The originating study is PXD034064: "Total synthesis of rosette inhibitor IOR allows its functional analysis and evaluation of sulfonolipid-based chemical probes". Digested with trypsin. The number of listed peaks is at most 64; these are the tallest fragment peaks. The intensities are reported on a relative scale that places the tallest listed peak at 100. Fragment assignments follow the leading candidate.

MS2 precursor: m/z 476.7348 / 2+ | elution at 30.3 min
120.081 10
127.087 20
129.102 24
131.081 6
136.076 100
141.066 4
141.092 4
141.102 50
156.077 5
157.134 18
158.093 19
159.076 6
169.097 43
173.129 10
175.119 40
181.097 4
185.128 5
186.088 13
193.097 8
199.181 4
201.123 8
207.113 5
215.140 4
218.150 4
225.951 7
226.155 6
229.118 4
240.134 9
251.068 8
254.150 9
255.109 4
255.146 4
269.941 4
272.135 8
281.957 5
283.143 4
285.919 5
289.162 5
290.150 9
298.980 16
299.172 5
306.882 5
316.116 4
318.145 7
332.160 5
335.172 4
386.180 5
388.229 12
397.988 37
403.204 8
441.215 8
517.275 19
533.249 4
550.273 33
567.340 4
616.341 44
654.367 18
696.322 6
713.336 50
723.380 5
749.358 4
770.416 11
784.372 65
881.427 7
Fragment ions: y1 +R 175.119; y2 +N 289.162; y5 +YFN 713.336; y6 +A 784.372; y7 +P 881.427; y7++ 441.215; b2 +AP 169.097; b3 +A 240.134; y1-NH3 158.093; y2-NH3 272.135; y3-NH3 386.180; y4-NH3 533.249; a2 141.102; int(PAY) 332.160; imm. F 120.081; imm. Y 136.076
Assignment: APAYFNNR
ID confidence: 99%
Precursor error: -1.3 ppm
Matched intensity: 48%
Cleavages seen: 5 of 7
Precursor neutral mass: 951.455 Da
Order taken from the database: Y4-N6